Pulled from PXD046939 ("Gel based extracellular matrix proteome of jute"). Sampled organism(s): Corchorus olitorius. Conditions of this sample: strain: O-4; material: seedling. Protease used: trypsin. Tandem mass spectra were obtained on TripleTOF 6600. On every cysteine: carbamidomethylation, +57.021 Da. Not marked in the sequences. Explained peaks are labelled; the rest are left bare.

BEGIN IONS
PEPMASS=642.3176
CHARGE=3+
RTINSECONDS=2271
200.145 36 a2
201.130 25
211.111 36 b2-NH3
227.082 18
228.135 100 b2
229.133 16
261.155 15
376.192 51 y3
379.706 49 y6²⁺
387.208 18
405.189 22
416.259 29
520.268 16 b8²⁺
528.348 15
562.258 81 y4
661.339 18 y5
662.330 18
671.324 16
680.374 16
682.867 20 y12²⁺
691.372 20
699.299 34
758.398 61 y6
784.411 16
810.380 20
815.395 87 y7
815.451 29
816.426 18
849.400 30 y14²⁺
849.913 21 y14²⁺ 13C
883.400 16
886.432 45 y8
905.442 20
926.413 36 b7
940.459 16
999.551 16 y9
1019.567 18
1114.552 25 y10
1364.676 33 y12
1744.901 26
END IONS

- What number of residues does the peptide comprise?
  It contains 16 residues.

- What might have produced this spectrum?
  1. VQWM[Oxidation]HIDLAGPVWNDK (confidence 98%)

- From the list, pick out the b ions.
  b2, b7 and b8.